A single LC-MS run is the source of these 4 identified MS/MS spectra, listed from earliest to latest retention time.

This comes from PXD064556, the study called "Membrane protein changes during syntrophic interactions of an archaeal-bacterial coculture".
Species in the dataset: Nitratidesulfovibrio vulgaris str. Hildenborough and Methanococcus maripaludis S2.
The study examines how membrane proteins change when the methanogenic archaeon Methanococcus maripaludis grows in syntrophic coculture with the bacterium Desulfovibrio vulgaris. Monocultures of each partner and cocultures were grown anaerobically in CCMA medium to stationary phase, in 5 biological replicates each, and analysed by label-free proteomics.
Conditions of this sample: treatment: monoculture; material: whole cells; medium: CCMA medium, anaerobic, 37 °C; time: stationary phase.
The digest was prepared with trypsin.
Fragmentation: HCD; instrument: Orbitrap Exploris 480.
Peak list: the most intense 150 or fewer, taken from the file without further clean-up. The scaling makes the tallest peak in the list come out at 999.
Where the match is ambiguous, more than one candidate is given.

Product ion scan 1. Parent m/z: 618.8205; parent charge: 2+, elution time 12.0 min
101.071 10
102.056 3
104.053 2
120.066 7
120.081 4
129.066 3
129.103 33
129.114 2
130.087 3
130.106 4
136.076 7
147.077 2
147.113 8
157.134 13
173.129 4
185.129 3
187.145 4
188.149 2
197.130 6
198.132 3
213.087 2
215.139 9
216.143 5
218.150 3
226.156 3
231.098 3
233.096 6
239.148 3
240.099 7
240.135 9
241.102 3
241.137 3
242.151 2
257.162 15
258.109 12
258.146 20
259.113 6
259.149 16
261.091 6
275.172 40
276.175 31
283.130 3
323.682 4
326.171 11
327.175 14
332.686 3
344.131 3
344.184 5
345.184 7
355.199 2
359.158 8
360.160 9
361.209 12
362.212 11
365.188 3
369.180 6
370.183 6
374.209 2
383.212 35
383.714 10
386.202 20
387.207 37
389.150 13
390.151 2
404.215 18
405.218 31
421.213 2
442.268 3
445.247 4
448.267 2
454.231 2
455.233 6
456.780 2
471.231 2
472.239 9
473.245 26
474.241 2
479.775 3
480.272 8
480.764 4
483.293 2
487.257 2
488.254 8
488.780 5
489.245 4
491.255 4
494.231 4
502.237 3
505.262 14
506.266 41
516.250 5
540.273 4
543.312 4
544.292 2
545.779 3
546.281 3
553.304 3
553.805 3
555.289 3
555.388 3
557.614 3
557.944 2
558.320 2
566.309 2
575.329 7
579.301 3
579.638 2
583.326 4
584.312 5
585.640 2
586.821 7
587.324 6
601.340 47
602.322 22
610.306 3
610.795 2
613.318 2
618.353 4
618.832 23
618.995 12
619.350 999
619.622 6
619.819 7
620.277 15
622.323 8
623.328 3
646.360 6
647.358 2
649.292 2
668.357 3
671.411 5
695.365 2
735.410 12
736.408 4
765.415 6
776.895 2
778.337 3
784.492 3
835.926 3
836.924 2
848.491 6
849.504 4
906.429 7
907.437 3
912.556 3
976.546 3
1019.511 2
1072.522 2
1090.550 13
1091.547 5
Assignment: MEQIIKEM[Oxidation]AK [0.90]
Calculated monoisotopic mass: 1235.6254 Da | Precursor mass error: +0.9 ppm
Peak labels: 147.113 y1 | 218.150 y2 | 365.188 y3 | 494.231 y4 | 622.323 y5 | 735.410 y6 | 848.491 y7 | 976.546 y8 | 488.780 y8^2 | 553.304 y9^2 | 261.091 b2 | 389.150 b3 | 502.237 b4 | 129.103 y1-H2O | 130.087 y1-NH3 | 671.411 y6-CH4SO | 784.492 y7-CH4SO | 912.556 y8-CH4SO | 456.780 y8-CH4SO^2 | 479.775 y8-H2O^2 | 480.272 y8-NH3^2 | 544.292 y9-H2O^2 | 1072.522 b9-H2O | 233.096 a2 | 474.241 a4 | 586.821 precursor-CH4SO^2 | 610.306 precursor-NH3^2 | 101.071 imm(Q) | 102.056 imm(E) | 104.053 imm(M) | 130.106 y1-H2O M+1 | 390.151 b3 M+1 | 553.805 y9^2 M+1 | 587.324 precursor-CH4SO^2 M+1 | 623.328 y5 M+1 | 736.408 y6 M+1

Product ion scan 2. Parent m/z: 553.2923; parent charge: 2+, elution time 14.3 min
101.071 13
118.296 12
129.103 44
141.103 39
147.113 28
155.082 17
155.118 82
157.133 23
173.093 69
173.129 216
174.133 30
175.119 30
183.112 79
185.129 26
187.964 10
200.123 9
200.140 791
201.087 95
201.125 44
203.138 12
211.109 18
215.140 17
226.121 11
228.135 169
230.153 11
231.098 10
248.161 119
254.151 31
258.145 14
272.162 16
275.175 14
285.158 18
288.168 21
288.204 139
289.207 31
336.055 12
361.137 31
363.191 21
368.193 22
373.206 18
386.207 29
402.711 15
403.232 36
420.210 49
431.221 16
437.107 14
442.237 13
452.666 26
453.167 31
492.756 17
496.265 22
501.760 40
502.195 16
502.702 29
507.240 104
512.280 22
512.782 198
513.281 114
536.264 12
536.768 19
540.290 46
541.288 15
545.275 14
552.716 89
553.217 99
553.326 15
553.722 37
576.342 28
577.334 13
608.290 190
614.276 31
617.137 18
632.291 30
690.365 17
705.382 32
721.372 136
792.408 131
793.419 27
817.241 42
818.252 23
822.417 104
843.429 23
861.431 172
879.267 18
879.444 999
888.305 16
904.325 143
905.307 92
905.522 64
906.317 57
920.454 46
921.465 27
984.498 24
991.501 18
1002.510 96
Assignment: AELSESTLQK [0.90]
Calculated monoisotopic mass: 1104.5663 Da | Precursor mass error: +3.4 ppm
Peak labels: 147.113 y1 | 275.175 y2 | 576.342 y5 | 705.382 y6 | 792.408 y7 | 201.087 b2 | 129.103 y1-H2O | 258.145 y2-NH3 | 173.093 a2 | 101.071 imm(Q)
Looks chimeric with: NIGTLTSGDTK/2 at m/z 553.79, with 228.135 b2 | 248.161 y2 | 285.158 b3 | 363.191 y3 | 386.207 b4 | 420.210 y4 | 507.240 y5 | 608.290 y6 | 721.372 y7 | 879.444 y9

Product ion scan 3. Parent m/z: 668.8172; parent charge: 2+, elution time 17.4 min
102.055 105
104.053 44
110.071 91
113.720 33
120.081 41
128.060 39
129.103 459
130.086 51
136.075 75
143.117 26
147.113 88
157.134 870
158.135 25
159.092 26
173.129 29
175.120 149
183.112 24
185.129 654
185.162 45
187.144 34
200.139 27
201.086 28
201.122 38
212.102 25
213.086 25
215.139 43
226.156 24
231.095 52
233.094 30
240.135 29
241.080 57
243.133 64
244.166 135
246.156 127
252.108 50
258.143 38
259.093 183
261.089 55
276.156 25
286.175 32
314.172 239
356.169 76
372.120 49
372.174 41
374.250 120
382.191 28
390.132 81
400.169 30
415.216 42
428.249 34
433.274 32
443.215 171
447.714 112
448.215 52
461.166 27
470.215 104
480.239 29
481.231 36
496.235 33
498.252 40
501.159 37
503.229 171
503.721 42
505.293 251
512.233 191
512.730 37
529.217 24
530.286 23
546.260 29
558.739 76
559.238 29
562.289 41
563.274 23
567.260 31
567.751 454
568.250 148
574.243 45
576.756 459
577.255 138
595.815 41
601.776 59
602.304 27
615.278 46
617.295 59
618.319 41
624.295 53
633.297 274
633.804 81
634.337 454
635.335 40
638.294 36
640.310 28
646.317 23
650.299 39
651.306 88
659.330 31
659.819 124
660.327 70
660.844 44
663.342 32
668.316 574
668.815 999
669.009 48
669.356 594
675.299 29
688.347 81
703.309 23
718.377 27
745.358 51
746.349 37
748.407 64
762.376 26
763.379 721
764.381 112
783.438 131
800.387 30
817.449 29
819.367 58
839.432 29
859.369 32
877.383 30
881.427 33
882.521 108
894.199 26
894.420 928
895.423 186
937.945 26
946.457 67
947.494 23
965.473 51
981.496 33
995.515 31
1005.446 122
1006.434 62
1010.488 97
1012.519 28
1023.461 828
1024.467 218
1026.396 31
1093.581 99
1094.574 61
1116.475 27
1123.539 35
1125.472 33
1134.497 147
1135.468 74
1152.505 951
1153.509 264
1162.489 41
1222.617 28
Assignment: ALEEMEEMKAR [0.99]
Calculated monoisotopic mass: 1335.6163 Da | Precursor mass error: +2.7 ppm
Peak labels: 175.120 y1 | 246.156 y2 | 374.250 y3 | 505.293 y4 | 634.337 y5 | 763.379 y6 | 382.191 y6^2 | 894.420 y7 | 447.714 y7^2 | 1023.461 y8 | 512.233 y8^2 | 1152.505 y9 | 576.756 y9^2 | 633.297 y10^2 | 185.129 b2 | 314.172 b3 | 443.215 b4 | 746.349 y6-NH3 | 877.383 y7-NH3 | 1005.446 y8-H2O | 1006.434 y8-NH3 | 503.229 y8-H2O^2 | 503.721 y8-NH3^2 | 1134.497 y9-H2O | 1135.468 y9-NH3 | 567.751 y9-H2O^2 | 624.295 y10-H2O^2 | 157.134 a2 | 286.175 a3 | 415.216 a4 | 659.819 precursor-H2O^2 | 668.815 precursor^2 | 200.139 int. KA | 215.139 int. LE-CO | 233.094 int. EM-CO | 241.080 int. EE-H2O | 243.133 int. LE | 259.093 int. EE | 261.089 int. EM | 390.132 int. EEM | 102.055 imm(E) | 104.053 imm(M) | 448.215 y7^2 M+1 | 512.730 y8^2 M+1 | 568.250 y9-H2O^2 M+1 | 577.255 y9^2 M+1 | 633.804 y10^2 M+1 | 635.335 y5 M+1 | 764.381 y6 M+1 | 895.423 y7 M+1 | 1024.467 y8 M+1 | 1153.509 y9 M+1

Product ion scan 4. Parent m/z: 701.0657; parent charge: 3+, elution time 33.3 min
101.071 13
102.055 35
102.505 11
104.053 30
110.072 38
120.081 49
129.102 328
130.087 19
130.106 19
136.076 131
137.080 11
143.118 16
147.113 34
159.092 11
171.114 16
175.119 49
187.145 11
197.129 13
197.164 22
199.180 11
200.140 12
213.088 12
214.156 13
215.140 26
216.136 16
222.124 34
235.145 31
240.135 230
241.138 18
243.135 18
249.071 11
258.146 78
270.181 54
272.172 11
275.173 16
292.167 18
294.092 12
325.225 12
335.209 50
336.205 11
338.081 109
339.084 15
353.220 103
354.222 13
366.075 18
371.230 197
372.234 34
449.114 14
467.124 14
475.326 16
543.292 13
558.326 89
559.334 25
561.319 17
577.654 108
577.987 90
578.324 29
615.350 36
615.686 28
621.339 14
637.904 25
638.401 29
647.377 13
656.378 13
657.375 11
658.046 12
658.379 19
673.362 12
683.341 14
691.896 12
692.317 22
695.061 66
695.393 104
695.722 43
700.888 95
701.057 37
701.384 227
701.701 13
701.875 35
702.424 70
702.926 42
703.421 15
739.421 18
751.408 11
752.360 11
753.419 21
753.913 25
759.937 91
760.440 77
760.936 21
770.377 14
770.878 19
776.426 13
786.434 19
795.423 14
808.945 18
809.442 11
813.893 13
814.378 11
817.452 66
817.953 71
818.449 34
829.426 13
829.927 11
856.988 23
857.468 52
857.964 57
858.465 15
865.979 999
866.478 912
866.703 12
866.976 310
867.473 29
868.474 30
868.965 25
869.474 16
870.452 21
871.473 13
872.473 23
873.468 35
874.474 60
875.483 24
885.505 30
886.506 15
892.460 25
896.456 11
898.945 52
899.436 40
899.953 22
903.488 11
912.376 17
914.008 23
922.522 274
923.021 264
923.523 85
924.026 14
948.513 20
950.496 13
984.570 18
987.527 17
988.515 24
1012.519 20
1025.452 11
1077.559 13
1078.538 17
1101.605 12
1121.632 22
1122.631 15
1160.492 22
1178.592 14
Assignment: EKLPDDELKLYELIARR [0.90]
Calculated monoisotopic mass: 2100.1579 Da | Precursor mass error: +8.3 ppm
Peak labels: 175.119 y1 | 637.904 y10^2 | 759.937 y12^2 | 817.452 y13^2 | 865.979 y14^2 | 577.654 y14^3 | 922.522 y15^2 | 615.350 y15^3 | 658.046 y16^3 | 258.146 b2 | 371.230 b3 | 808.945 y13-NH3^2 | 857.468 y14-NH3^2 | 914.008 y15-NH3^2 | 240.135 b2-H2O | 353.220 b3-H2O | 102.055 a1 | 695.061 precursor-H2O^3 | 695.393 precursor-NH3^3 | 213.088 int. PD | 215.140 int. EL-CO | 243.135 int. EL | 136.076 imm(Y) | 137.080 imm(Y) M+1 | 241.138 b2-H2O M+1 | 354.222 b3-H2O M+1 | 372.234 b3 M+1 | 577.987 y14^3 M+1 | 578.324 y14^3 M+2 | 615.686 y15^3 M+1 | 638.401 y10^2 M+1 | 658.379 y16^3 M+1 | 695.722 precursor-NH3^3 M+1 | 760.440 y12^2 M+1 | 760.936 y12^2 M+2 | 809.442 y13-NH3^2 M+1 | 817.953 y13^2 M+1 | 818.449 y13^2 M+2 | 857.964 y14-NH3^2 M+1 | 858.465 y14-NH3^2 M+2 | 866.478 y14^2 M+1 | 866.976 y14^2 M+2 | 867.473 y14^2 M+3 | 923.021 y15^2 M+1 | 923.523 y15^2 M+2 | 924.026 y15^2 M+3